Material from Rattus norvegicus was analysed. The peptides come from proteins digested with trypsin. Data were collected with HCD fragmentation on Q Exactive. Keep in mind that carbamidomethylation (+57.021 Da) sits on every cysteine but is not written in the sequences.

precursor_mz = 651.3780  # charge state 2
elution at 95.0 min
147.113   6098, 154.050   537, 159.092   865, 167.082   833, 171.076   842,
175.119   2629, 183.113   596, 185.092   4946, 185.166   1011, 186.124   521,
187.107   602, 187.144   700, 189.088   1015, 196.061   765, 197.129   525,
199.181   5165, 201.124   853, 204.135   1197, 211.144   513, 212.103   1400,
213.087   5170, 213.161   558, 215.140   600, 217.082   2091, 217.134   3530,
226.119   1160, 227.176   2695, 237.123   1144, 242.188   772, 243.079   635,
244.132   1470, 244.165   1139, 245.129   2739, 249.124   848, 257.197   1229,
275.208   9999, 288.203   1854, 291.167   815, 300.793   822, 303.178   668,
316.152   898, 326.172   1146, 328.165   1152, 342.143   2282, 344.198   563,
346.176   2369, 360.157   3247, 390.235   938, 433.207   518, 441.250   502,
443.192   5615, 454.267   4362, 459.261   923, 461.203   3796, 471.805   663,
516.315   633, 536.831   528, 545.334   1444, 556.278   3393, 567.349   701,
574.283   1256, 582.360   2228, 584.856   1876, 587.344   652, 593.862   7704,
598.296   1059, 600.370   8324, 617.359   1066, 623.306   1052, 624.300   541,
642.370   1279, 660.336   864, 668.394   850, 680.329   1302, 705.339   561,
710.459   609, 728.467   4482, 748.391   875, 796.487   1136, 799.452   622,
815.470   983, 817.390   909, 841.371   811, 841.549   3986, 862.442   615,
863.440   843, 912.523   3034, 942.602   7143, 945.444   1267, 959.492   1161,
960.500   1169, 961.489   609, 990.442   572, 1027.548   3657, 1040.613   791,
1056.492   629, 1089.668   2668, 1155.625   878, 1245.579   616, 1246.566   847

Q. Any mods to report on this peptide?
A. No reportable modification.

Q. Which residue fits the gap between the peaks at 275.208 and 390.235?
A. Difference 115.027, in line with aspartate (D) (residue mass 115.027).

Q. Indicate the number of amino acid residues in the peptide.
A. Number of residues: 11.

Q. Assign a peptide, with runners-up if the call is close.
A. DPFTIKPLDKK
Confidence in the match: 99%

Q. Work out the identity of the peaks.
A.
275.208 y(2)
600.370 y(5)
593.862 y(10)++
942.602 y(8)
147.113 y(1)
443.192 b(4)-H2O
213.087 b(2)
185.092 a(2)
728.467 y(6)
454.267 int. KPLD
841.549 y(7)
461.203 b(4)
1027.548 b(9)
217.134 int. PF-CO
556.278 b(5)-H2O
360.157 b(3)
912.523 b(8)
245.129 int. PF
1089.668 y(9)
346.176 int. PFT
342.143 b(3)-H2O
582.360 y(5)-H2O
584.856 y(10)-H2O++
244.132 int. DK
545.334 y(9)++
642.370 precursor-H2O++
574.283 b(5)
257.197 y(2)-H2O
328.165 int. PFT-H2O
326.172 int. PLD
390.235 y(3)
459.261 int. PFTI
249.124 int. FT
242.188 int. IK
187.144 int. TI-CO
471.805 y(8)++
710.459 y(6)-H2O
215.140 int. TI
197.129 int. TI-H2O
433.207 a(4)
211.144 int. PL

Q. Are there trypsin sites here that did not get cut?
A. 1 altogether: after K10.

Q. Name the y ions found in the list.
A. y1, y2, y3, y5, y6, y7, y8, y9 and y10.

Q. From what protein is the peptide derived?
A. Transketolase (Tkt, P50137), residues 533 to 543.